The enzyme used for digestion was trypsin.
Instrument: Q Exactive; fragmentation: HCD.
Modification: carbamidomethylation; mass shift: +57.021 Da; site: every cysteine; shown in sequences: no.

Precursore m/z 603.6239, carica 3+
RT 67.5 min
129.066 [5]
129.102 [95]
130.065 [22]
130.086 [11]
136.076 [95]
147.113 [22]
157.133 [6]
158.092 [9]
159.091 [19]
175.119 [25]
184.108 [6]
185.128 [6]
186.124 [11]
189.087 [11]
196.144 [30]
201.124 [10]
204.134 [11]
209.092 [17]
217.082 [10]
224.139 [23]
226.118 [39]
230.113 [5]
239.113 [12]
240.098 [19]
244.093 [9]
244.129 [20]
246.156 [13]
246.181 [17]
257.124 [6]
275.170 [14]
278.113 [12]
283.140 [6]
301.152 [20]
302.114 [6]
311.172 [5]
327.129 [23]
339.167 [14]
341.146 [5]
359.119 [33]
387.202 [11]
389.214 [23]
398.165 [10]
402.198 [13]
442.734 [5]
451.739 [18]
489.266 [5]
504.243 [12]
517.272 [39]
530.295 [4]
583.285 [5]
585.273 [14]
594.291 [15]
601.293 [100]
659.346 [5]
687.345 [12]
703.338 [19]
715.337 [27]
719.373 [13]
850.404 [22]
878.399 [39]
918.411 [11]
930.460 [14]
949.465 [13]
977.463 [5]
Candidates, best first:
1) DKTGKDWVYDPDNAGK (90%)
Modified residues: none | Formula: C79H117N21O28 | Theoretical neutral mass: 1807.8377 Da | Mass error: +6.7 ppm | Matched intensity: 48% | Bond coverage: 10 of 15 | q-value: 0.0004
Labelled peaks:
129.066 [5] <none>
129.102 [95] <y1-H2O+>
130.065 [22] <none>
130.086 [11] <y1-NH3+>
136.076 [95] <immonium Y>
147.113 [22] <y1+>
157.133 [6] <none>
158.092 [9] <none>
159.091 [19] <immonium W>
175.119 [25] <none>
184.108 [6] <none>
185.128 [6] <none>
186.124 [11] <y2-H2O+>
189.087 [11] <none>
196.144 [30] <none>
201.124 [10] <none>
204.134 [11] <y2+>
209.092 [17] <none>
217.082 [10] <none>
224.139 [23] <none>
226.118 [39] <b2-H2O+>
230.113 [5] <none>
239.113 [12] <none>
240.098 [19] <none>
244.093 [9] <none>
244.129 [20] <b2+>
246.156 [13] <none>
246.181 [17] <none>
257.124 [6] <none>
275.170 [14] <y3+>
278.113 [12] <none>
283.140 [6] <none>
301.152 [20] <y6++>
302.114 [6] <none>
311.172 [5] <none>
327.129 [23] <int. PDN>
339.167 [14] <none>
341.146 [5] <none>
359.119 [33] <none>
387.202 [11] <none>
389.214 [23] <y4+>
398.165 [10] <int. PDNA>
402.198 [13] <b4+>
442.734 [5] <none>
451.739 [18] <none>
489.266 [5] <none>
504.243 [12] <y5+>
517.272 [39] <none>
530.295 [4] <b5+>
583.285 [5] <y6-H2O+>
585.273 [14] <none>
594.291 [15] <none>
601.293 [100] <y6+>
659.346 [5] <none>
687.345 [12] <none>
703.338 [19] <none>
715.337 [27] <none>
719.373 [13] <none>
850.404 [22] <none>
878.399 [39] <none>
918.411 [11] <none>
930.460 [14] <b8+>
949.465 [13] <none>
977.463 [5] <none>